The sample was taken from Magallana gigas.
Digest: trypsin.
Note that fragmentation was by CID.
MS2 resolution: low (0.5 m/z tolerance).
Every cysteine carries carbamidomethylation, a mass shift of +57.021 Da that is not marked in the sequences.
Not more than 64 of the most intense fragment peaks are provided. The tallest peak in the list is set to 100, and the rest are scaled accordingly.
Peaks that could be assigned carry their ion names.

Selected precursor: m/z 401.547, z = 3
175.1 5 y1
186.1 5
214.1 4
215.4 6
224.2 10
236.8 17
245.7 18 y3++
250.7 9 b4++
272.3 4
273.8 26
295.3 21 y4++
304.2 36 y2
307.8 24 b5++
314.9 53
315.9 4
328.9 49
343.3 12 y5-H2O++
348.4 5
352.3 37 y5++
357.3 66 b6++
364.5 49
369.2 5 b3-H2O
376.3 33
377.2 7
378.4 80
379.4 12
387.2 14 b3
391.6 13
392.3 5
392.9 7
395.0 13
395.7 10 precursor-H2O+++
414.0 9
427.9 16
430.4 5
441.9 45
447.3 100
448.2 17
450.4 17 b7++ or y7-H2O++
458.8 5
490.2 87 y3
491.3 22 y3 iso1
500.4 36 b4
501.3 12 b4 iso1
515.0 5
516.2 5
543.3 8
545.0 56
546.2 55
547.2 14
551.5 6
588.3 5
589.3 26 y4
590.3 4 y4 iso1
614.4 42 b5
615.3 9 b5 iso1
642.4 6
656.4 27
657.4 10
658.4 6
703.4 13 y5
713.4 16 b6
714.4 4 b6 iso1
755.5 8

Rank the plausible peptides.
RETINVWER - high

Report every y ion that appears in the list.
y1, y2, y3, y4 and y5.